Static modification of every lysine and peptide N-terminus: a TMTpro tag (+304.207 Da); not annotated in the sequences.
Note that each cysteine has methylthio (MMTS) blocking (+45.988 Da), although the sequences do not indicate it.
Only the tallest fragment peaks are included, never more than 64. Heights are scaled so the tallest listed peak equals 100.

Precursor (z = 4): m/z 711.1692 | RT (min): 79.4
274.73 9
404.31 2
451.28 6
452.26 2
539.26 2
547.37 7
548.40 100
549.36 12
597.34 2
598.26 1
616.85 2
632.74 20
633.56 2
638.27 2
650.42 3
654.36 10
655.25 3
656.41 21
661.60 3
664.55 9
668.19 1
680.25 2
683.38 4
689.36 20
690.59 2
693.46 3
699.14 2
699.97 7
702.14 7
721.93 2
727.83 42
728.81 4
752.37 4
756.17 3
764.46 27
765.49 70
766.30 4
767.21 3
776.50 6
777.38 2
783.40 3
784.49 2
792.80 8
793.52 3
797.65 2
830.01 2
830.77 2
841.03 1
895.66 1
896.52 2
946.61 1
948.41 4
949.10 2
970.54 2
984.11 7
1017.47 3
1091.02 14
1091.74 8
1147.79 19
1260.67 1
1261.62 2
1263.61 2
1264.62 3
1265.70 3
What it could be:
1) FSVSGLKAEGPDVAVDLPK [confident]
Mods: only the fixed ones
Formula: C111[13C]21H216N24[15N]6O37
Monoisotopic mass: 2840.6469 Da
Precursor mass error: +0.3 ppm
Explained intensity: 42%
Bonds covered: 8 of 18
Protein match: Neuroblast differentiation-associated protein AHNAK (AHNAK, Q09666)
Species: Homo sapiens
Residues whose order the peaks leave open: F1-V3, S4-K7, E9-A14
Assignments:
451.28 → y1
548.40 → y2
274.73 → y2²⁺
661.60 → y3
776.50 → y4
638.27 → b3
664.55 → b7²⁺
699.97 → b8²⁺
984.11 → b14²⁺
1091.02 → b16²⁺
1147.79 → b17²⁺
764.46 → b9²⁺ or b5-H2O
549.36 → y2 M+1
777.38 → y4 M+1

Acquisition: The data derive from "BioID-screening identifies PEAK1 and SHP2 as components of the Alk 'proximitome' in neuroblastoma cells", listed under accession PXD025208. Species of origin: Homo sapiens. Recorded for this sample: strain: neuroblastoma cell line expressing inducible ALK-BirA*; material: cells; extract: streptavidin pull-down of biotinylated proteins. Enzyme used for proteolysis: trypsin. The spectra come from Orbitrap Fusion Lumos, and fragmentation was by CID. The fragment scans are low resolution (about ±0.5 m/z).